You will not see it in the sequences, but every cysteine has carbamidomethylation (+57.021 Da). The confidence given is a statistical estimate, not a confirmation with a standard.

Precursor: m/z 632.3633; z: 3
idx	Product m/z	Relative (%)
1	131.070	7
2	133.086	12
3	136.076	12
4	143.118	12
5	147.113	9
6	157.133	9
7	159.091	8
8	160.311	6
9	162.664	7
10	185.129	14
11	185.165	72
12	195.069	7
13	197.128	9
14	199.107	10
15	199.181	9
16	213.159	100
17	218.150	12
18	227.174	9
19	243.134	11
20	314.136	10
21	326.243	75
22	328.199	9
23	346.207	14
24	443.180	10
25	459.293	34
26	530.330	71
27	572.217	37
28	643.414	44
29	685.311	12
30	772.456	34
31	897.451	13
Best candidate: VLLIPTDEELEIAIQAK
Confidence in the match: 0.50
Other candidates: VLLIPTDEELEIALQAK (0.50)
I/L variants: identical fragment masses.
Measured neutral mass: 1894.068 Da
Assignments under the best match:
213.16,b2+
326.24,b3+
185.17,a2+
530.33,y5+
643.41,y6+
572.22,int(PTDEE)
459.29,y4+
772.46,y7+
185.13,int(IA)
346.21,y3+
218.15,y2+
243.13,int(EL)
314.14,int(PTD)
443.18,int(PTDE)
199.11,int(PT)
328.20,y3-H2O+
199.18,int(LL-CO)
157.13,int(IA-CO)
227.17,int(LL)
147.11,y1+

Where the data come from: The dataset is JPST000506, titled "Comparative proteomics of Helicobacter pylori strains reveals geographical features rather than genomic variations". The digestion used trypsin.